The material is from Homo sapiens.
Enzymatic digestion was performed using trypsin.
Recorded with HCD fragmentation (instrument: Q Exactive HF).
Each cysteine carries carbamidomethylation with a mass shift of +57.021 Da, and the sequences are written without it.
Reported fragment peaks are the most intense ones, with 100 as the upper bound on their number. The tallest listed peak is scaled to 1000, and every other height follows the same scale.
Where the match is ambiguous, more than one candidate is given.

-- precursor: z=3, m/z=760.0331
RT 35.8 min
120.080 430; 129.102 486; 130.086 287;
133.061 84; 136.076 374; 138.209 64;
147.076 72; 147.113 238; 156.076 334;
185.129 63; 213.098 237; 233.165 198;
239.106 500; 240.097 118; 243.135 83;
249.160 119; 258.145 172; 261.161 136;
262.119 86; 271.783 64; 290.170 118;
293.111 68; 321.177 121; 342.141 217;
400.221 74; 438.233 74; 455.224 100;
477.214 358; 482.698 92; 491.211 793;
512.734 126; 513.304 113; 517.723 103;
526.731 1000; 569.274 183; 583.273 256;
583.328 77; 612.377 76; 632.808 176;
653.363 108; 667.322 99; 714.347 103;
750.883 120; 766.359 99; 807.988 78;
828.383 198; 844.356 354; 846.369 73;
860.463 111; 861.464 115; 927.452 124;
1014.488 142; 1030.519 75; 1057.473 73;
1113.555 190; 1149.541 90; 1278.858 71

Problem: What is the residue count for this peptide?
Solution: The peptide is 22 residues long.

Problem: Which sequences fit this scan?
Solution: FNSHESAAHAIVSVNGTTIEGH 0.99

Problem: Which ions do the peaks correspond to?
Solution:
- 120.080: F immonium
- 156.076: y1
- 185.129: AI internal
- 213.098: y2
- 243.135: IE internal
- 262.119: b2
- 342.141: y3
- 400.221: VSVN internal
- 455.224: y4
- 482.698: b9-17(2+)
- 491.211: b9(2+)
- 517.723: b10-18(2+)
- 526.731: b10(2+)
- 583.273: b11(2+)
- 632.808: b12(2+)
- 667.322: b13-18(2+)
- 714.347: y7
- 828.383: y8
- 844.356: b8
- 927.452: y9
- 1014.488: y10
- 1113.555: y11

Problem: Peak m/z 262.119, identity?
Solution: The m/z 262.119 peak is b2, meaning the first 2 residues (FN), charge 1+.

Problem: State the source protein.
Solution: Cytotoxic granule associated RNA binding protein TIA1 (TIA1, P31483), residues 256 to 277.

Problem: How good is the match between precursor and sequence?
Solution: The error is 0.0 ppm, given a calculated m/z of 760.0331.

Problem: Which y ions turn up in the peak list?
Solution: y1, y2, y3, y4, y7, y8, y9, y10 and y11.